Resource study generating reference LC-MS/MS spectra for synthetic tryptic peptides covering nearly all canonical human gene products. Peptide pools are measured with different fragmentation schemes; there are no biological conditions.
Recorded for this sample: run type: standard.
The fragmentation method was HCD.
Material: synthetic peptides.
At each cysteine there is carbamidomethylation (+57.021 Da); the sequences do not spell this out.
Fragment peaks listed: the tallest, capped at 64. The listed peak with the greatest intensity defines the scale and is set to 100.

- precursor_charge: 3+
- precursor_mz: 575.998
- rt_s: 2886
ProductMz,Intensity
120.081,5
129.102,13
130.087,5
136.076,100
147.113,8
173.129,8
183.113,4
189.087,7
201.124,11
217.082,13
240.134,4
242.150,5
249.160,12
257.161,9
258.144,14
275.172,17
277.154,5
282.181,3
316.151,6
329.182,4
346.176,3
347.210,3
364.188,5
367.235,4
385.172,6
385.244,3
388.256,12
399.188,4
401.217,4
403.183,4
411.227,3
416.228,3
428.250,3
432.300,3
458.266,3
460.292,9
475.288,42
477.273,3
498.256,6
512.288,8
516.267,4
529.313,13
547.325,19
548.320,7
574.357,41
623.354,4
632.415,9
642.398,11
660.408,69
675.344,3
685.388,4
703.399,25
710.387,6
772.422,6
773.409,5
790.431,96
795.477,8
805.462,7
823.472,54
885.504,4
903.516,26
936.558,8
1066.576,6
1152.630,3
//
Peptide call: KFAISIYLSEVSLQK - 0.99
Modified residues: none; Calculated monoisotopic mass: 1724.9713 Da; Bond coverage: 12 of 14; Measured neutral mass: 1724.972 Da; Order not fixed by the main ion series: K1-A3
Assignments: imm Y at 136.08 | y7 at 790.43 | b6 at 660.41 | b7 at 823.47 | y4 at 475.29 | y5 at 574.36 | y8 at 903.52 | y6 at 703.40 | b5 at 547.33 | y2 at 275.17 | y2-NH3 at 258.14 | int SE at 217.08 | y1-H2O at 129.10 | b5-H2O at 529.31 | y3 at 388.26 | int IY-CO at 249.16 | int IS at 201.12 | b6-H2O at 642.40 | b4 at 460.29 | a6 at 632.42 | y2-H2O at 257.16 | y1 at 147.11 | a7 at 795.48 | b8 at 936.56 | int IS-CO at 173.13 | b7-H2O at 805.46 | int SE-CO at 189.09 | y7-H2O at 772.42 | y9 at 1066.58 | int SEV at 316.15 | int LQ at 242.15 | y7-NH3 at 773.41 | int SIY at 364.19 | imm F at 120.08 | int IY at 277.15 | y1-NH3 at 130.09 | y6-H2O at 685.39 | int SLQ at 329.18 | int IS-H2O at 183.11 | int SEVS at 403.18 | y8-H2O at 885.50 | b10 at 1152.63 | b3 at 347.21 | int AISI at 385.24 | int SIY-H2O at 346.18 | y4-NH3 at 458.27 | a4 at 432.30 | int VSLQ at 428.25 | int ISIY at 477.27